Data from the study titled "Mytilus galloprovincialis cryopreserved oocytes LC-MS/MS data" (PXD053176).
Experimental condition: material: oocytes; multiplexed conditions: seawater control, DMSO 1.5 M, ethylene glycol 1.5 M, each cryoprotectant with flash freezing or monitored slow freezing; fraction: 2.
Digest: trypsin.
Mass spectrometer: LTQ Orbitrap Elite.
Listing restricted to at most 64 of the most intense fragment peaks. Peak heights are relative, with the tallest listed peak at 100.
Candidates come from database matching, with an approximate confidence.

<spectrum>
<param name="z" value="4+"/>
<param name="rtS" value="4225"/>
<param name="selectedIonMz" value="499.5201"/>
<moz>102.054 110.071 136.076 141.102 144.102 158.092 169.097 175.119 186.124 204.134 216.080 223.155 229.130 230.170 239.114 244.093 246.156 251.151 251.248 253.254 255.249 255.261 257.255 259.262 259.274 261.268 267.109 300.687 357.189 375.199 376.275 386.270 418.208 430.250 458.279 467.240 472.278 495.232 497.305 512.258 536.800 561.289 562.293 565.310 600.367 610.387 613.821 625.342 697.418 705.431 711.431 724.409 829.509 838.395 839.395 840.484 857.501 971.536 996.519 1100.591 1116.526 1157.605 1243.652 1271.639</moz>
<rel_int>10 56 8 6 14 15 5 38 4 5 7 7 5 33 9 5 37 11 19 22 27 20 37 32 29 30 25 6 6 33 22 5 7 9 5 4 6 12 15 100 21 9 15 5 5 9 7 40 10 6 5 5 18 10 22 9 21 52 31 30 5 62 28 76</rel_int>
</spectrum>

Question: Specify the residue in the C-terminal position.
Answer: Arginine, written R.

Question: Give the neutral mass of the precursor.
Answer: Using (m/z − 1.00728) × 4, the mass is 1994.051 Da.

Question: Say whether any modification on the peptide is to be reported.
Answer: Yes, specifically a TMT 6/10/11-plex tag on the N-terminus.

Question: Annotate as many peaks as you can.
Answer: y1 175.119, y2 246.156, y3 375.199, y4 512.258, y5 625.342, y6 724.409, b1 386.270, b5 857.501, b7 1100.591, b8 1157.605, y1-NH3 158.092, y2-NH3 229.130, y3-H2O 357.189, y4-NH3 495.232, b2-NH3 497.305, b3-NH3 610.387, b4-NH3 711.431, b5-NH3 840.484, a5 829.509, internal LH-CO 223.155, internal HE-CO 239.114, internal EN 244.093, internal LH 251.151, internal HE 267.109, imm(E) 102.054, imm(H) 110.071, tag ion 230.170

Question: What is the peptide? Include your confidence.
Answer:
  [+229.1629]-RQLTENEGNVLHEAR - 0.99

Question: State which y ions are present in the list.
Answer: y1, y2, y3, y4, y5 and y6.

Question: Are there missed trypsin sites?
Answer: Cleavage was missed after R1, for a total of 1.

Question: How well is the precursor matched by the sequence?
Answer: Theoretical m/z 499.5197; mass error +0.8 ppm.